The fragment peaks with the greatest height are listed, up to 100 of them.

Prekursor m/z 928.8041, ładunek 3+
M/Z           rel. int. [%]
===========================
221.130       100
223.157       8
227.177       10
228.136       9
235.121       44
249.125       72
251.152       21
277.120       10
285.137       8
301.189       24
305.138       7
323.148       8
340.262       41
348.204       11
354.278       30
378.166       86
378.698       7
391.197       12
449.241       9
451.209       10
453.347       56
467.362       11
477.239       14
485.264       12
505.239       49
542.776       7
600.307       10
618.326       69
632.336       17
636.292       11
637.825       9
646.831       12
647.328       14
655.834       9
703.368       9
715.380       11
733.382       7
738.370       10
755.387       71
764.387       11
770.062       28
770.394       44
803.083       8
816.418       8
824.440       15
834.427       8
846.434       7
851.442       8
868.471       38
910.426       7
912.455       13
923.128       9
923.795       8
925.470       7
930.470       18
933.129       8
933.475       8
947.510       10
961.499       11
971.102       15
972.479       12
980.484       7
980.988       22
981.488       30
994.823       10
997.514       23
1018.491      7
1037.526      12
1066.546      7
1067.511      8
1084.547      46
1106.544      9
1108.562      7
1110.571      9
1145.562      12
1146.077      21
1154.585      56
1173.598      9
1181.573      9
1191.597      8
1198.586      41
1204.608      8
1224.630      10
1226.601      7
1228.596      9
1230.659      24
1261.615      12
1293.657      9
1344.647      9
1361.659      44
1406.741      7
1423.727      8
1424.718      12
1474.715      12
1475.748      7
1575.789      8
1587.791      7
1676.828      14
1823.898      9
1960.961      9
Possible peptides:
- TFEVPHLHFTTLYNSELHLNTDR (0.99)
Molecular formula: C126H186N34O38 | Theoretical neutral mass: 2783.3667 Da | Precursor error: +8.5 ppm | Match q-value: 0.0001 | Stretches of unproven order: T1-F2, P5-H6, T21-R23
Annotated peaks:
y3: 391.197
y4: 505.239
y5: 618.326
y6: 755.387
y7: 868.471
y8: 997.514
y9: 1084.547
y9(2+): 542.776
y10: 1198.586
y11: 1361.659
y13: 1575.789
y14: 1676.828
y15: 1823.898
y15(2+): 912.455
y16: 1960.961
y16(2+): 980.988
y17(2+): 1037.526
y19(2+): 1154.585
y20(3+): 803.083
b2: 249.125
b3: 378.166
b4: 477.239
b7: 824.440
b8: 961.499
b9: 1108.562
b11(2+): 655.834
b12: 1423.727
y5-H2O: 600.307
y7-NH3: 851.442
y8-NH3: 980.484
y9-H2O: 1066.546
y9-NH3: 1067.511
y10-NH3: 1181.573
y16-NH3(2+): 972.479
y19-NH3(2+): 1146.077
b10-H2O: 1191.597
b11-H2O(2+): 646.831
b12-H2O(2+): 703.368
a2: 221.130
a4: 449.241
prec-NH3(3+): 923.128
int. HL-CO: 223.157
int. LN: 228.136
int. PH: 235.121
int. HL: 251.152
int. FE: 277.120
int. HF: 285.137
int. PHL: 348.204
int. PHLH: 485.264
int. PHLHF: 632.336
int. PHLHFT: 733.382
b11-H2O(2+)+i: 647.328
y16(2+)+i: 981.488

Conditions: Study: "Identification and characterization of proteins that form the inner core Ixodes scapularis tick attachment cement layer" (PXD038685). Species listed for the study: Ixodes scapularis and Oryctolagus cuniculus. Proteins were proteolysed with trypsin. Source instrument: Q Exactive HF.